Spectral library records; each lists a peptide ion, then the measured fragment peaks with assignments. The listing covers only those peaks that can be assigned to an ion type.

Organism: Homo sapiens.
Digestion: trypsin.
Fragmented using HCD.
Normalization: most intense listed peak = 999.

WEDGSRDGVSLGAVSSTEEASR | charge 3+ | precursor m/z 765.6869
159.091	287	W immonium
171.113	49	int(LG)
175.119	107	y1
187.108	56	int(VS)
258.146	47	int(SLG)
316.129	88	b2
333.188	82	y3
462.230	120	y4
591.273	96	y5
621.772	52	b12-NH3++
630.286	59	b12++
692.321	164	y6
779.351	375	y7
848.373	74	y8-H2O
866.383	999	y8
903.362	59	b8
932.953	90	y19++
965.452	280	y9
990.466	112	y20++
990.969	157	y20++ isotope
1002.435	72	b9
1036.488	107	y10
1054.984	75	y21++
1071.444	80	b10-H2O
1089.458	116	b10
1093.507	277	y11
1259.559	85	b12
1302.602	99	a13
1330.601	176	b13
Est. probability: 99%

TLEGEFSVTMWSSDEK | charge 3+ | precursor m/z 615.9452
129.102	93	y1-H2O
147.113	81	y1
159.092	501	W immonium
187.144	682	a2
201.123	65	int(VT)
205.100	147	int(TM-CO)
215.139	269	b2
233.096	69	int(TM)
258.145	141	y2-H2O
276.156	144	y2
298.103	62	int(EGE-H2O)
316.114	80	int(EGE)
326.172	114	b3-H2O
367.654	82	y6-NH3++
391.182	67	y3
478.215	175	y4
530.243	93	b5
565.246	654	y5
677.309	76	b6
733.318	71	y6-H2O
734.305	62	y6-NH3
751.325	999	y6
764.345	64	b7
882.362	337	y7
946.446	90	b9-H2O
983.413	543	y8
1082.482	64	y9
1169.523	65	y10
Est. probability: 99%

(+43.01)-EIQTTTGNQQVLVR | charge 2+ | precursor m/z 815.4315
145.061	164	a1
173.056	999	b1
175.119	620	y1
202.119	37	int(QT-CO)
212.103	170	int(QT-H2O)
230.114	111	int(QT)
242.150	413	int(IQ)
258.145	57	a2
268.130	38	b2-H2O
274.187	223	y2
286.140	351	b2
325.188	56	int(IQT-H2O)
343.198	101	int(IQT)
387.273	335	y3
397.173	38	b3-NH3
414.200	104	b3
486.341	128	y4
497.236	49	b4-H2O
515.250	60	b4
598.287	54	b5-H2O
614.400	133	y5
663.866	55	y12-H2O++
742.460	105	y6
856.502	146	y7
913.524	550	y8
1014.571	529	y9
1098.587	36	y10-NH3
1115.617	473	y10
1216.660	621	y11
1327.691	56	y12-NH3
1344.718	43	y12
1345.729	47	y12 isotope
Est. probability: 99%

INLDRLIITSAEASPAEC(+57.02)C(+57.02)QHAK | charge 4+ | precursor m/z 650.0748
101.071	111	Q immonium
102.055	123	E immonium
110.072	91	H immonium
129.102	407	y1-H2O
130.086	113	y1-NH3
131.081	92	int(SA-CO)
147.113	139	y1
159.076	137	int(SA)
187.144	177	int(IT-CO)
201.088	171	int(AE)
201.123	102	y2-NH3
215.140	184	int(IT)
218.150	111	y2
228.135	288	b2
272.124	98	int(AEA)
288.118	142	int(SAE)
359.157	105	int(SAEA)
363.219	157	b6++
389.166	116	int(TSAE)
550.734	999	y9++
594.252	415	y10++
612.344	113	b5
629.765	290	y11++
685.289	194	y12-H2O++
694.289	281	y12++
725.430	423	b6
729.808	234	y13++
773.319	291	y14++
803.328	199	y6
823.844	236	y15++
838.514	800	b7
932.371	141	y7
951.607	272	b8
1003.404	95	y8
1100.460	875	y9
1187.492	282	y10
1258.528	98	y11
Est. probability: 99%

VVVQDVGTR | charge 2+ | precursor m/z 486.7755
101.071	13	Q immonium
171.149	585	a2
175.118	47	y1
199.143	451	b2
228.133	71	int(VQ)
244.092	20	int(QD)
298.212	32	b3
316.159	12	y3-NH3
327.201	10	int(VVQ)
329.168	43	y6-H2O++
333.187	70	y3
338.174	39	y6++
343.160	43	int(VQD)
379.193	24	y7-NH3++
387.708	65	y7++
432.255	169	y4
442.226	14	int(VVQD)
547.282	306	y5
657.328	26	y6-H2O
658.313	73	y6-NH3
675.339	521	y6
757.380	25	y7-NH3
774.408	999	y7
873.475	125	y8
Est. probability: 99%